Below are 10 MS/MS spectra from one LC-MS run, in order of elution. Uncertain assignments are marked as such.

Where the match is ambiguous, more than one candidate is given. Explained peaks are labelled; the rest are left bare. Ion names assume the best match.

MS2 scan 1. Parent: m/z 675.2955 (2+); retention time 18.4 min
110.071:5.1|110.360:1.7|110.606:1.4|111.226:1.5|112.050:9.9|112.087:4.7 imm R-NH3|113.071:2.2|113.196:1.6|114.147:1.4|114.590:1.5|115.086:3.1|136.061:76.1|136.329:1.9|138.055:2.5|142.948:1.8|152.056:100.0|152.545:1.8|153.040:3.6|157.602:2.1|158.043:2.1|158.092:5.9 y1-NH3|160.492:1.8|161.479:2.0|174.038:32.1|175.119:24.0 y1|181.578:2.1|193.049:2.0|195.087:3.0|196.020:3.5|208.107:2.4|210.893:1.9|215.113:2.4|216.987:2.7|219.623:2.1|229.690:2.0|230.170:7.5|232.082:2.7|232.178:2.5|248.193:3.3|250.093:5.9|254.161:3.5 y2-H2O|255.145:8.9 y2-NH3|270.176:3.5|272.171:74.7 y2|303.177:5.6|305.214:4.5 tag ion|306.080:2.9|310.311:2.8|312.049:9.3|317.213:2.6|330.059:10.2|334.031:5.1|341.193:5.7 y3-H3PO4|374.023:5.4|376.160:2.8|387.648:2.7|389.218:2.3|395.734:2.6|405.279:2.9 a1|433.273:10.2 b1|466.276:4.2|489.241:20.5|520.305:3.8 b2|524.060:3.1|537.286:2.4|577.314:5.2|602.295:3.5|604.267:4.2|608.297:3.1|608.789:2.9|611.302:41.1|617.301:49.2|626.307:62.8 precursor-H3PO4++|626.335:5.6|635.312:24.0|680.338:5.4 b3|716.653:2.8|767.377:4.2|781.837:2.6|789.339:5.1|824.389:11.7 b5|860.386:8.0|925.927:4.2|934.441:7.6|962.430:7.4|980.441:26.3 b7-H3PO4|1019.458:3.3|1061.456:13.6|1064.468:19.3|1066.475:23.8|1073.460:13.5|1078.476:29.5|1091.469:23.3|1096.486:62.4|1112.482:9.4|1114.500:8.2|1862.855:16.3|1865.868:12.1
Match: [+304.2071]-QSC[+57.0215]SGSS[+79.9663]PR
Est. probability: 0.98

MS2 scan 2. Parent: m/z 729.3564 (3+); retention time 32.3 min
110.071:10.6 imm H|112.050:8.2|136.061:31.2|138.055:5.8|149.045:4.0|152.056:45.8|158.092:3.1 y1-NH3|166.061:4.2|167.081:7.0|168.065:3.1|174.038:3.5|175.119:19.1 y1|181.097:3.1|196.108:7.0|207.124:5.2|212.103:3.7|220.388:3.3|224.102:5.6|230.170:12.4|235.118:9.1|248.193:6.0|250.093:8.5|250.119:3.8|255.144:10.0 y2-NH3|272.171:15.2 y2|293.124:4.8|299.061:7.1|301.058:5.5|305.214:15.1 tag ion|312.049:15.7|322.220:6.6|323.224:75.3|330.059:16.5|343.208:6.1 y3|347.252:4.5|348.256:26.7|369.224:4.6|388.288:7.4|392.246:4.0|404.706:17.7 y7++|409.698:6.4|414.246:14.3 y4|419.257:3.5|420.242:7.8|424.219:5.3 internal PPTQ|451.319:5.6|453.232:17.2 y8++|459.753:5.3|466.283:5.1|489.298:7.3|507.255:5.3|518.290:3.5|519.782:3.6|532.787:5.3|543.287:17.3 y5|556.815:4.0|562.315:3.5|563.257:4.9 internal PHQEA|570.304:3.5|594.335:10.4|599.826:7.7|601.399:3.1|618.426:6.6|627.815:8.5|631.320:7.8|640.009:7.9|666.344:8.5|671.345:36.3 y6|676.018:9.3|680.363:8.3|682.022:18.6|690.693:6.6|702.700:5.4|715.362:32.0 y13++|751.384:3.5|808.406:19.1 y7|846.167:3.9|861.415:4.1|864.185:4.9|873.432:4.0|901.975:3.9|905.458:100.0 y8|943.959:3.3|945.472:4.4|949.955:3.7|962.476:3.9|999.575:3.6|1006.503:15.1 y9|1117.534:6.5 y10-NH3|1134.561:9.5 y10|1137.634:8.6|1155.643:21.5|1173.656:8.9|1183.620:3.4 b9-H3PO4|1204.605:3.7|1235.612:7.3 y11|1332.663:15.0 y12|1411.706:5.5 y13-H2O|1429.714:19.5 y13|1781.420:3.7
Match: [+304.2071]-TSPS[+79.9663]PPTQTPHQEAAPR
Est. probability: 0.55
Could also be: [+304.2071]-TS[+79.9663]PSPPTQTPHQEAAPR - 0.40; [+304.2071]-T[+79.9663]SPSPPTQTPHQEAAPR - 0.05
Localization is not certain.

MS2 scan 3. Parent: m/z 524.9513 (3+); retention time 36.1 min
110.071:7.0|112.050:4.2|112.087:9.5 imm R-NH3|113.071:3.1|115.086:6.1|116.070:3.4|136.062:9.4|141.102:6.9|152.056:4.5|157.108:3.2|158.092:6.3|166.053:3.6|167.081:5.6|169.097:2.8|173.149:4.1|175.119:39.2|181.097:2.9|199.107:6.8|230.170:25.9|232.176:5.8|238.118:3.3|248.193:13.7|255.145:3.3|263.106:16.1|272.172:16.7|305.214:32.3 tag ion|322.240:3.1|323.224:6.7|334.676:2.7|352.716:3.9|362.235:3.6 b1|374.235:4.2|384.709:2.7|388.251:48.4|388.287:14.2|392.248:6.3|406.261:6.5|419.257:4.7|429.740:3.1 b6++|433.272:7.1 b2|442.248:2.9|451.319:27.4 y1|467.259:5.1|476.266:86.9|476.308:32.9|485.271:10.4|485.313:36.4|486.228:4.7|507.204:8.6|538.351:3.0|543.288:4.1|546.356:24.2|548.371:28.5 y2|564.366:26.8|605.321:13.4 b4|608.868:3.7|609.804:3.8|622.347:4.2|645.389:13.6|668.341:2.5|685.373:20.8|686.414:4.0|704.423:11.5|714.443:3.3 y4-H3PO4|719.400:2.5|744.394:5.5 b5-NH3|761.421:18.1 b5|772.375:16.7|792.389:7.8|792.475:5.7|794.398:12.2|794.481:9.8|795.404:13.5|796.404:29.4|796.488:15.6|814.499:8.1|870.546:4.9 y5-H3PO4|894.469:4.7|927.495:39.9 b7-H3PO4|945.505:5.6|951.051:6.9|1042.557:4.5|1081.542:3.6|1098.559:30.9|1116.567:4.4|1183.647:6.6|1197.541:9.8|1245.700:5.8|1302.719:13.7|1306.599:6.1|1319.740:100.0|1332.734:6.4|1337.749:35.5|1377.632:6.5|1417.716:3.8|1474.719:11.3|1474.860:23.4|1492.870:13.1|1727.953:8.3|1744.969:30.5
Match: [+304.2071]-GAGDRPS[+79.9663]PK[+304.2071]
Est. probability: 0.90

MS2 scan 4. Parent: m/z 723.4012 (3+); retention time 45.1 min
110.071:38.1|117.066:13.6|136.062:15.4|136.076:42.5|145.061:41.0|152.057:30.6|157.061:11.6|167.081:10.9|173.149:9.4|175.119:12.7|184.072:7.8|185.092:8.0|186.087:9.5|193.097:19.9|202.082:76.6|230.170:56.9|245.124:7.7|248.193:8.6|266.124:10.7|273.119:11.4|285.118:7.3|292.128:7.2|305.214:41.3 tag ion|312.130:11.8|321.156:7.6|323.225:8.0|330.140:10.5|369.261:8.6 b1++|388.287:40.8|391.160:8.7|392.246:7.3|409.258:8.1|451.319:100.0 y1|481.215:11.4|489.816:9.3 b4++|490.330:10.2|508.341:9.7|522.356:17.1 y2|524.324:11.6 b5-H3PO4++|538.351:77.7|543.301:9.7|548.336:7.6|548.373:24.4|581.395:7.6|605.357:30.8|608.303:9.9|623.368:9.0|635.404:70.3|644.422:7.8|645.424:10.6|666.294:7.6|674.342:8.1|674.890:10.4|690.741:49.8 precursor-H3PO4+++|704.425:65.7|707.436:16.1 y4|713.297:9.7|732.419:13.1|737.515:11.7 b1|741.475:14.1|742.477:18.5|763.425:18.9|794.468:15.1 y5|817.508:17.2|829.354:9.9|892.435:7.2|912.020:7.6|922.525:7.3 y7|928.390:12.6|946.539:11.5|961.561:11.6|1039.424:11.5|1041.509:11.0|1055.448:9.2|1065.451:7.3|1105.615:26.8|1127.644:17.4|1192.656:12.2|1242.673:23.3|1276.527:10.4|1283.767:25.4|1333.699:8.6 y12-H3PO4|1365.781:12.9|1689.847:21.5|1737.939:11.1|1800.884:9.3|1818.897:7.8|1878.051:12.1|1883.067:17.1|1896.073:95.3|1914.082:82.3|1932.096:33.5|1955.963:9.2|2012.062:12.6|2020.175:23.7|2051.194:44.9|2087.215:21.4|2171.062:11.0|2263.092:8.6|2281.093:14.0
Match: [+304.2071]-K[+304.2071]GPSS[+79.9663]TGASGQAK[+304.2071]
Est. probability: 0.80
Could also be: [+304.2071]-K[+304.2071]GPS[+79.9663]STGASGQAK[+304.2071] - 0.05
Localization is not certain.

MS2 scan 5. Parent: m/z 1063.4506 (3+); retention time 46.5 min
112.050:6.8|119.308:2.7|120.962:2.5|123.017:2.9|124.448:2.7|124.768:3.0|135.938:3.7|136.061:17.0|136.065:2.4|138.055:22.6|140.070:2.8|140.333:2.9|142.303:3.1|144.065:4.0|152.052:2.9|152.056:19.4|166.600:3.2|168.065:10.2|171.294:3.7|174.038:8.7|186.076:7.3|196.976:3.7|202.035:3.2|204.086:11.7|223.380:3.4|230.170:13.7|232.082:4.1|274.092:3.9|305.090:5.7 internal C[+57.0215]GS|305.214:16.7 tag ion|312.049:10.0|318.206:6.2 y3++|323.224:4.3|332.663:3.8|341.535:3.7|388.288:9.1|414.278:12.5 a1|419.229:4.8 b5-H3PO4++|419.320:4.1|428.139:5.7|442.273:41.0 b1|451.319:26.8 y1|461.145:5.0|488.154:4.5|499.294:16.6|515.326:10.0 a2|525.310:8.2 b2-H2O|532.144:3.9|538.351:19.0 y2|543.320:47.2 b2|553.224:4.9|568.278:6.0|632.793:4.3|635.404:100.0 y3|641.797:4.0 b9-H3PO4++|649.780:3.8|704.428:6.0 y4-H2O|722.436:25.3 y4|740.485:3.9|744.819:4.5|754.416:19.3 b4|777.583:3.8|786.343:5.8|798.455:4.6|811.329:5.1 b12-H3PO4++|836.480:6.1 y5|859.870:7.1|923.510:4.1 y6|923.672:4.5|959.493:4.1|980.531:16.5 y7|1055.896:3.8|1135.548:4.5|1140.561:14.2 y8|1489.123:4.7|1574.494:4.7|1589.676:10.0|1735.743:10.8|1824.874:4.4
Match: [+304.2071]-HTPNT[+79.9663]SDNEGS[+79.9663]DTEVC[+57.0215]GSNSPSK[+304.2071]
Est. probability: 0.50
Could also be: [+304.2071]-HTPNTS[+79.9663]DNEGS[+79.9663]DTEVC[+57.0215]GSNSPSK[+304.2071] - 0.20; [+304.2071]-HTPNT[+79.9663]S[+79.9663]DNEGSDTEVC[+57.0215]GSNSPSK[+304.2071] - 0.15; [+304.2071]-HTPNT[+79.9663]SDNEGSDT[+79.9663]EVC[+57.0215]GSNSPSK[+304.2071] - 0.05
Localization is not certain.

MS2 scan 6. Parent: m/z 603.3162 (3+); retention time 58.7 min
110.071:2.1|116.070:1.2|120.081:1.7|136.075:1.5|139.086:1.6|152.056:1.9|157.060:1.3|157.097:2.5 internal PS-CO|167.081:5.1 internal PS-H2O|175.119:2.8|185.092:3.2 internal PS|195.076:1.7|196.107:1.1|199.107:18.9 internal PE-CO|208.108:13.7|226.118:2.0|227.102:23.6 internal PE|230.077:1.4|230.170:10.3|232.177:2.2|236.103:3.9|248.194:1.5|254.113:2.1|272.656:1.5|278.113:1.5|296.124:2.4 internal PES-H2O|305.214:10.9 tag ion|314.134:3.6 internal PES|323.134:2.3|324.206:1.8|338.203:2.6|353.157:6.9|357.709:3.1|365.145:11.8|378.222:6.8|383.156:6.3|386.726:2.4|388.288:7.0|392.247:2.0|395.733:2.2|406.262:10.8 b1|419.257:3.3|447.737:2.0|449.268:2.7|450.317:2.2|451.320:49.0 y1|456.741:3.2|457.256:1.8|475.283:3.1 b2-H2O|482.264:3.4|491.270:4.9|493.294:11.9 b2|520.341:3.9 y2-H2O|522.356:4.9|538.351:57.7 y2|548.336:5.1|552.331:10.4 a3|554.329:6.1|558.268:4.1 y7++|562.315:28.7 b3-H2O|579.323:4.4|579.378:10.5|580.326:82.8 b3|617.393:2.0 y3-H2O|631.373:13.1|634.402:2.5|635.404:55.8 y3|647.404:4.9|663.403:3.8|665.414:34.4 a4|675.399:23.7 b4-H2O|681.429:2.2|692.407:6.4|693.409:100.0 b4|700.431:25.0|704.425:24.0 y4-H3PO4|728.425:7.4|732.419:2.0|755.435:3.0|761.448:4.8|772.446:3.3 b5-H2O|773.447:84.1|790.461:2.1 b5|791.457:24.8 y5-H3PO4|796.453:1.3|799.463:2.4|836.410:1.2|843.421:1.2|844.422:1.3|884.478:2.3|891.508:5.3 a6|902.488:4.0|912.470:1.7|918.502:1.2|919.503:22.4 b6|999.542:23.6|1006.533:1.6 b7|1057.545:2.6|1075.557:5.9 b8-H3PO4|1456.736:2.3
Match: [+304.2071]-TSSLPESS[+79.9663]PSK[+304.2071]
Est. probability: 0.98

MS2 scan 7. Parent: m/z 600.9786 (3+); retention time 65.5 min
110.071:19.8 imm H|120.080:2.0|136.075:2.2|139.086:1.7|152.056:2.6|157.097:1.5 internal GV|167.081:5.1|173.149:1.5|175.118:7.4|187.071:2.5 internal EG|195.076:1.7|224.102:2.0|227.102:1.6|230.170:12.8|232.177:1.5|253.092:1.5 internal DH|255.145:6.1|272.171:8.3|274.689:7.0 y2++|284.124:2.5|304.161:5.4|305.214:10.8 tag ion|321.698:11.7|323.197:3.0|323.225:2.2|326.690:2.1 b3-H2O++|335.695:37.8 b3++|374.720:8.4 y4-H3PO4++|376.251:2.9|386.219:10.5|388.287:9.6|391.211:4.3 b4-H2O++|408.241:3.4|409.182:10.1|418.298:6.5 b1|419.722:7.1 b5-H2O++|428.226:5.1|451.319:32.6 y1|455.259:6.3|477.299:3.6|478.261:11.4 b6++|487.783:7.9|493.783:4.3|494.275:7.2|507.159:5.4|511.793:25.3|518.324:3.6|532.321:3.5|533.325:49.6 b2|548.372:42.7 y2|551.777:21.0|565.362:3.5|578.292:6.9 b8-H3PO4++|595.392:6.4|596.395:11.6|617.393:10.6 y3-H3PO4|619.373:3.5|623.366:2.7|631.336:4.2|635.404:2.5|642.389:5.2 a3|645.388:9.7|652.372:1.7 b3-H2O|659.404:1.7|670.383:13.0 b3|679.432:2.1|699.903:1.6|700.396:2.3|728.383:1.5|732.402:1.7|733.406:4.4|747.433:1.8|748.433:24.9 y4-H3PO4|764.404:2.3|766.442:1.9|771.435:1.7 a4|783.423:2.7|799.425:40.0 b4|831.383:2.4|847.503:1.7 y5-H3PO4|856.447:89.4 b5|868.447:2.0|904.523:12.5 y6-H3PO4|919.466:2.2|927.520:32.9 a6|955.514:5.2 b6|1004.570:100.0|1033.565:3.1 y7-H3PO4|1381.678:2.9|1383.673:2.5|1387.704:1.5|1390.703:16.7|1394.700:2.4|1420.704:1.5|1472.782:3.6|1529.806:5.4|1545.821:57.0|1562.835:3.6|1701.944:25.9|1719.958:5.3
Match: [+304.2071]-LDHEGVMS[+79.9663]PK[+304.2071]
Est. probability: 0.99

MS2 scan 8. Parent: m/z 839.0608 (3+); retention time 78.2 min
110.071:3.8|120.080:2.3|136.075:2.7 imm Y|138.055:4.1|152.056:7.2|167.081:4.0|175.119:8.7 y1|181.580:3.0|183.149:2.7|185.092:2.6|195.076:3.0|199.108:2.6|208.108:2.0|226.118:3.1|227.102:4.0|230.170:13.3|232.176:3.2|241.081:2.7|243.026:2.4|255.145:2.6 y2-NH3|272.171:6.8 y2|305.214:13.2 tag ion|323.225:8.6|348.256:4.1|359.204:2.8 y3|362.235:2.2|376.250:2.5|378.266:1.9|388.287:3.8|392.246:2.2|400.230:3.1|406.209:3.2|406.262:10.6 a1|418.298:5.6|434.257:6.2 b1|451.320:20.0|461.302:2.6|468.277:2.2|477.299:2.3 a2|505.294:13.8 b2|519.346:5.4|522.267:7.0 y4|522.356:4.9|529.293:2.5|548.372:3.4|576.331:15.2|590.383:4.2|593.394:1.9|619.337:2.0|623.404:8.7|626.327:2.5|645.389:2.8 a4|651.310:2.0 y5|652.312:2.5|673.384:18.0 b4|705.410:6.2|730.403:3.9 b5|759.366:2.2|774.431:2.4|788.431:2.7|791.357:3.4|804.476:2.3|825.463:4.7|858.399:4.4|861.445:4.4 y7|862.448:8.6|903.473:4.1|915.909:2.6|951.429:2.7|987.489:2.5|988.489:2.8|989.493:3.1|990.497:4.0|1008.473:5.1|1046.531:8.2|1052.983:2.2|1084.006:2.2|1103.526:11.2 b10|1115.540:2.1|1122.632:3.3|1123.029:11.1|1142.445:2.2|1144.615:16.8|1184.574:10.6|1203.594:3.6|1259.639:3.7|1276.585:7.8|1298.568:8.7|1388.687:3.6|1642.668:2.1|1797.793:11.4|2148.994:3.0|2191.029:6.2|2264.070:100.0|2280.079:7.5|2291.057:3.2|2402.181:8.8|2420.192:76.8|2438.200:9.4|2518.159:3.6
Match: [+304.2071]-EAPAGGSGDGLSSPS[+79.9663]PLEYSPR
Est. probability: 0.40
Could also be: [+304.2071]-EAPAGGSGDGLSS[+79.9663]PSPLEYSPR - 0.30; [+304.2071]-EAPAGGSGDGLS[+79.9663]SPSPLEYSPR - 0.30
Localization is not certain.

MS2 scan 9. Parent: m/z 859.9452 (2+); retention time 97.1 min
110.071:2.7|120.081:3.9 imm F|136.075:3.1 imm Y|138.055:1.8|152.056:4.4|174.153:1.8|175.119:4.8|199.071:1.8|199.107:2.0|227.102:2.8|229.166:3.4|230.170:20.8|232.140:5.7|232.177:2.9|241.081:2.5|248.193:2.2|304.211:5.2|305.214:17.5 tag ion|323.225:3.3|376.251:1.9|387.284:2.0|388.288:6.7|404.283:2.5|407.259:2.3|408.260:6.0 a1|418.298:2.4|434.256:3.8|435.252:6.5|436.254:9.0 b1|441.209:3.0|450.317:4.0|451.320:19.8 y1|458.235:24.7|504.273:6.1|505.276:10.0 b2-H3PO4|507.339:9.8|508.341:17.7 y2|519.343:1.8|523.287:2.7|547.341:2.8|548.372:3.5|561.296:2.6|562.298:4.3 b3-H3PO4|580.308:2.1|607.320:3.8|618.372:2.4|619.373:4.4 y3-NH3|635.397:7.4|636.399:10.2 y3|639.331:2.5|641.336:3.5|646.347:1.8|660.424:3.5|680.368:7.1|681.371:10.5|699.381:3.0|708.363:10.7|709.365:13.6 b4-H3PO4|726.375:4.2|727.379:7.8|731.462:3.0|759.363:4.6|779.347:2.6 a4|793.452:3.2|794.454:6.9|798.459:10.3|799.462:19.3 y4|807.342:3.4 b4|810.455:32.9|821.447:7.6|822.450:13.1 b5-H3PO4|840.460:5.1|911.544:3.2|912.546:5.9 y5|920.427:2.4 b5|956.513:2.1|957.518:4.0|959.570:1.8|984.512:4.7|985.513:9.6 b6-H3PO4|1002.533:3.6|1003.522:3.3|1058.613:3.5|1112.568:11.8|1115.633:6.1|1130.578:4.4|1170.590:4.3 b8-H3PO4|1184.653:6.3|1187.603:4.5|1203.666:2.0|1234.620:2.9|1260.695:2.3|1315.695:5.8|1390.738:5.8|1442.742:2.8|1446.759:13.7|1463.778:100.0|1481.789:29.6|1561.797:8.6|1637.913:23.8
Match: [+304.2071]-MS[+79.9663]GFIYQGK[+304.2071]
Est. probability: 0.99

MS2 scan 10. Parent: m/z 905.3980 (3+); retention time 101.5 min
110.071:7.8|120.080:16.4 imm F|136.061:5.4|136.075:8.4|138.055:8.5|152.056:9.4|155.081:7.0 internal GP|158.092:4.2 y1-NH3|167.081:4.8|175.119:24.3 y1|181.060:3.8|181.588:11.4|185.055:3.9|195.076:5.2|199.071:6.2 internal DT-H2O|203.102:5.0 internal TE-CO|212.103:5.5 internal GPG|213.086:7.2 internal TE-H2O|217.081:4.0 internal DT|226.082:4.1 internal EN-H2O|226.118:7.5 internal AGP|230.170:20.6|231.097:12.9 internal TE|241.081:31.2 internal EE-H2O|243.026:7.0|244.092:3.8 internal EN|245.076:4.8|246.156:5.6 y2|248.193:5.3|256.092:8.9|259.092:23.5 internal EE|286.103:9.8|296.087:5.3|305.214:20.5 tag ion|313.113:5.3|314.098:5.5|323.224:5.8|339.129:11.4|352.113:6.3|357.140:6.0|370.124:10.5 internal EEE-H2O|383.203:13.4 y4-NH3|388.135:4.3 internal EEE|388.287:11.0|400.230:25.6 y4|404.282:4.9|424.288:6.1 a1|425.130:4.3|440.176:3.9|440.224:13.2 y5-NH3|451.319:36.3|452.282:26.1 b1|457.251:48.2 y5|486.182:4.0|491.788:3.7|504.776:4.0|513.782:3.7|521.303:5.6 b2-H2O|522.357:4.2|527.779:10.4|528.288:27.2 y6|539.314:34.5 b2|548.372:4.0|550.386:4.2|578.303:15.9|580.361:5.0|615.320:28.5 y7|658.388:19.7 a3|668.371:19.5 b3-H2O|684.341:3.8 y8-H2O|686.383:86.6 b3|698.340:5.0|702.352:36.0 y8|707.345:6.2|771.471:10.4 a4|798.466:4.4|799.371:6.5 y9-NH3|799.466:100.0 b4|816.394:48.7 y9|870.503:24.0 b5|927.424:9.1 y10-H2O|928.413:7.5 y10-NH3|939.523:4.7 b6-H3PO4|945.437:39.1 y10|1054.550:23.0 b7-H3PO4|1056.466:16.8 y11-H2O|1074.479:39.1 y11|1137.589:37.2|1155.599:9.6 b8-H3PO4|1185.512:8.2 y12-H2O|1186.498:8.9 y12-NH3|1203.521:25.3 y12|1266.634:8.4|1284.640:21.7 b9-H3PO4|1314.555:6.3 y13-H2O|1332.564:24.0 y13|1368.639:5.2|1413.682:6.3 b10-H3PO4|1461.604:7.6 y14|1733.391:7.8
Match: [+304.2071]-FSFLAS[+79.9663]DTEEEEENSSAGPGAR
Est. probability: 0.98

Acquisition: Sample organism: Mus musculus. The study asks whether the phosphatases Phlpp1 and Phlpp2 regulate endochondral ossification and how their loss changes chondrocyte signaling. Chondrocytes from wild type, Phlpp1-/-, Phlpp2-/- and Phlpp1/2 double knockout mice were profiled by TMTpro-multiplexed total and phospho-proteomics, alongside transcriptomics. The enzyme used for digestion was trypsin. Note that the instrument was Orbitrap Fusion Lumos.